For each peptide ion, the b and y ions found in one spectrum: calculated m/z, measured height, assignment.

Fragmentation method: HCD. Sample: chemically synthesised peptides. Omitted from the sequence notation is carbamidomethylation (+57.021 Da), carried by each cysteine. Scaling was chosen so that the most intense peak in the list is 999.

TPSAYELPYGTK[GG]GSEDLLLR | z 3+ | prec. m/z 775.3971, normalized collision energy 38
175.119 270 y1
199.108 200 b2
286.140 90 b3
288.203 100 y2
357.177 120 b4
401.287 70 y3
514.371 420 y4
520.240 90 b5
572.820 40 y9^2
623.344 20 y10^2
629.398 140 y5
649.283 150 b6
651.854 20 y11^2
733.386 20 y12^2
758.441 90 y6
762.367 120 b7
781.912 160 y13^2
838.454 20 y14^2
845.473 200 y7
902.494 999 y8
1144.632 160 y9
1245.680 80 y10
1302.701 210 y11
1465.765 90 y12
1562.817 160 y13

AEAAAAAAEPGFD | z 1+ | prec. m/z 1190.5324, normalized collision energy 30
201.087 130 b2
272.124 310 b3
281.113 90 y2
338.135 90 y3
343.161 330 b4
414.198 460 b5
435.187 999 y4
485.235 769 b6
556.273 759 b7
564.230 80 y5
627.310 270 b8
756.352 100 b9

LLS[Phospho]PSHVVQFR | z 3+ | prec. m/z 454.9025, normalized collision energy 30
175.119 300 y1
227.175 270 b2
322.187 140 y2
358.162 60 b6^2
393.224 809 y6^2
394.174 70 b3
436.741 250 y7^2
450.246 340 y3
485.267 559 y8^2
549.314 999 y4
568.766 230 y9^2
625.308 50 y10^2
648.383 719 y5
785.442 460 y6
872.474 290 y7
969.526 80 y8

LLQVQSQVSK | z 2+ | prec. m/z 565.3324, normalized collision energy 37
147.113 230 y1
227.175 679 b2
234.145 799 y2
333.213 470 y3
338.685 30 y6^2
355.234 529 b3
452.248 20 y8^2
454.302 50 b4
461.272 230 y4
548.304 999 y5
676.362 669 y6
775.431 859 y7
903.489 480 y8
1016.573 90 y9

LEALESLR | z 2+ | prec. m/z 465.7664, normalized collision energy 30
175.119 60 y1
243.134 390 b2
288.203 10 y2
314.171 130 b3
375.235 120 y3
504.278 240 y4
617.362 220 y5
688.399 999 y6
817.441 280 y7

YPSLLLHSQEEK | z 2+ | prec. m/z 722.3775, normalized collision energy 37
147.113 300 y1
261.123 400 b2
276.155 170 y2
348.155 300 b3
379.177 60 y6^2
405.198 40 y3
533.257 150 y4
574.324 50 b5
592.320 140 y10^2
620.289 859 y5
640.846 430 y11^2
757.348 999 y6
870.432 779 y7
983.516 549 y8
1096.600 160 y9
1183.632 569 y10
1280.684 140 y11
1297.642 40 b11

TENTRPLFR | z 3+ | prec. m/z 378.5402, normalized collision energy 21
175.119 20 y1
231.098 100 b2
266.666 10 y4^2
301.648 20 b5^2
344.716 10 y5^2
395.240 60 y6^2
452.262 999 y7^2
516.783 430 y8^2
532.324 40 y4

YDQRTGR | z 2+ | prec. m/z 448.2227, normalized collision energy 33
175.119 60 y1
232.140 30 y2
279.098 20 b2
309.178 999 y5^2
333.188 60 y3
366.691 30 y6^2
721.326 10 b6

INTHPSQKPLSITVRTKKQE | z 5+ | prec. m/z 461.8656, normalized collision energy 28
148.060 420 y1
228.134 40 b2
276.119 50 y2
404.214 50 y3
444.767 20 y7^2
466.241 30 b4
467.280 440 y12^3
495.291 280 y8^2
502.270 30 b9^2
509.979 30 y13^3
532.309 30 y4
551.833 70 y9^2
581.676 140 y15^3
595.349 320 y10^2
614.027 999 y16^3
651.891 180 y11^2
659.713 130 y17^3
693.395 20 y18^3
700.417 709 y12^2
764.464 40 y13^2
872.010 20 y15^2
989.574 20 y8
1189.690 30 y10

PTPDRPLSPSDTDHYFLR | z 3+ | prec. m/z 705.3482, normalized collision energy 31
175.119 60 y1
199.108 200 b2
368.200 60 y5^2
425.714 20 y6^2
435.271 30 y3
476.238 50 y7^2
533.751 20 y8^2
598.335 80 y4
625.794 50 y10^2
669.310 20 y11^2
735.394 170 y5
774.378 20 y13^2
840.387 10 b15^2
850.421 30 y6
852.429 90 y14^2
864.457 20 b8
951.468 60 y7
958.469 999 y16^2
1008.992 140 y17^2
1066.495 30 y8
1153.527 20 y9
1163.569 30 b11
1250.580 20 y10
1379.644 20 b13
1547.749 20 y13